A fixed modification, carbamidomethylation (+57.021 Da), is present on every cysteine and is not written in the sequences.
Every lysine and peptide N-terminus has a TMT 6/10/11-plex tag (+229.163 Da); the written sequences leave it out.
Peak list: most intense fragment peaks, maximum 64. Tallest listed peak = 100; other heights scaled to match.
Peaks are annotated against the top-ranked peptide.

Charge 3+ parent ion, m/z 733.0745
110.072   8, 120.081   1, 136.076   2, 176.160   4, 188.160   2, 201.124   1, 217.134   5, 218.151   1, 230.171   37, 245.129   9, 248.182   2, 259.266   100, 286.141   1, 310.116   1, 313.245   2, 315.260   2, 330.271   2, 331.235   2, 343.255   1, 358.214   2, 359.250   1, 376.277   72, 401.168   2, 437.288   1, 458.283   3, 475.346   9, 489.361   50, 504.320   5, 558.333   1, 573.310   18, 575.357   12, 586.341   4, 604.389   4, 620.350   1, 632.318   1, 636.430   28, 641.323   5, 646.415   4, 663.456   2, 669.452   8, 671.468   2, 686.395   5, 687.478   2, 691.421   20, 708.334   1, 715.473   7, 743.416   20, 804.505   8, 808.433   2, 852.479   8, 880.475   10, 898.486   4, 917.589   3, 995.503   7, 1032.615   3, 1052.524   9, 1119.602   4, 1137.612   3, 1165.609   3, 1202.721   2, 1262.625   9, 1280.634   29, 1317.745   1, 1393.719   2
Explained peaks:
376.28	y_1+ +K
475.35	y_2+ +V
604.39	y_3+ +E
691.42	y_4+ +S
804.51	y_5+ +I
917.59	y_6+ +L
1032.62	y_7+ +D
1202.72	y_9+ +GL
1317.75	y_10+ +N[+0.9840]
343.26	b_1+ +L
458.28	b_2+ +D
573.31	b_3+ +D
686.40	b_4+ +I
743.42	b_5+ +G
880.48	b_6+ +H
995.50	b_7+ +N[+0.9840]
1052.52	b_8+ +G
1165.61	b_9+ +L
1280.63	b_10+ +D
1393.72	b_11+ +L
359.25	y_1-NH3+
1262.63	b_10-H2O+
315.26	a_1+
852.48	a_6+
1137.61	a_9+
201.12	internal IS
286.14	internal DIG
310.12	internal GHN[+0.9840]
401.17	internal DDIG
110.07	Imm-H
230.17	tag ion
Candidate: LDDIGHN[+0.9840]GLDLISEVK
Confidence: 99%
Next best: n/a
PTMs: deamidation on N7
Molecular formula: C91[13C]8H163N21[15N]2O32
Calculated monoisotopic mass: 2196.2044 Da
Explained intensity: 52%
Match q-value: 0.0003
Neutral mass: 2196.202 Da
Residues whose order the peaks leave open: none

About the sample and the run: The sample was obtained from Bacillus subtilis PY79. Sample conditions: strain: PY79; material: mature spores; extract: high pH reversed-phase peptide fraction; fraction: 2. The enzyme used for digestion was trypsin. What were the spectra measured on? Orbitrap Fusion.